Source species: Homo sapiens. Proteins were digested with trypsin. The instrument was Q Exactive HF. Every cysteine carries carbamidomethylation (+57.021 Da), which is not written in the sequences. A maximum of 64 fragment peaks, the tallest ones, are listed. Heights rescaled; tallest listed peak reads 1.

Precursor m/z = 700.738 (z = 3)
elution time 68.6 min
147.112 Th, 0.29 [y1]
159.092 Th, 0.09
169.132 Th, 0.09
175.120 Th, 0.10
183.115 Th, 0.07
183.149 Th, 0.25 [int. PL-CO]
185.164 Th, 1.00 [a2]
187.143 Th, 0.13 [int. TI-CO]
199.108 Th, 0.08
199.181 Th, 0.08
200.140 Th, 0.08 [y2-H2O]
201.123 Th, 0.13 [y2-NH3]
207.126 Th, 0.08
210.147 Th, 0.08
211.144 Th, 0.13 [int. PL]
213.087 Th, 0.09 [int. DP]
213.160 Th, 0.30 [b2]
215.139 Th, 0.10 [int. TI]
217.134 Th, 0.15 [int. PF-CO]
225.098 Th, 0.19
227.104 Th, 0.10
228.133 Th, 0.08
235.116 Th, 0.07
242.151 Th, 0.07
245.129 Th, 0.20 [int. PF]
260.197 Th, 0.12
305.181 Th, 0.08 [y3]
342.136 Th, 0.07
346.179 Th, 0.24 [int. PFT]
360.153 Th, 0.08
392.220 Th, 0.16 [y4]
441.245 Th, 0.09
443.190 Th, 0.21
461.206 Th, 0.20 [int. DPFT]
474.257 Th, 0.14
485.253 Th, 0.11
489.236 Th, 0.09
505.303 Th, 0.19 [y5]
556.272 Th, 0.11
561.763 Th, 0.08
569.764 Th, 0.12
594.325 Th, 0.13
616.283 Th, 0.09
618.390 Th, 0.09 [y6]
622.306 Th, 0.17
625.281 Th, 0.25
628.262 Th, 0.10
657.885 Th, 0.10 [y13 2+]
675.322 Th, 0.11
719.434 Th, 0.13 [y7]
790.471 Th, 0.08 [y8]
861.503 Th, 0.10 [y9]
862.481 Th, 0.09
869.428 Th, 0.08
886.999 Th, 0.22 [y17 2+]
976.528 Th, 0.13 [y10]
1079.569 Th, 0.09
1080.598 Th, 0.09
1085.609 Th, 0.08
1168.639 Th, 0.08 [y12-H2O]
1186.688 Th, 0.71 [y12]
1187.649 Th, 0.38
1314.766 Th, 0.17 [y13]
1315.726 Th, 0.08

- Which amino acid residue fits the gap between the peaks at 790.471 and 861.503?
  It works out to 71.032, which fits alanine (A) (residue mass 71.037).

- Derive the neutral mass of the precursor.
  Subtract 1.00728 from the m/z and multiply the result by 3: 2099.192 Da.

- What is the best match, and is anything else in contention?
  VIDPFTIKPLDAATIISSAK
Match confidence: high, 99%

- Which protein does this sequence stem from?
  Transketolase-like protein 2 (TKTL2, Q9H0I9), residues 535 to 554.

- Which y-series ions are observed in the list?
  y1, y3, y4, y5, y6, y7, y8, y9, y10, y12, y13 and y17.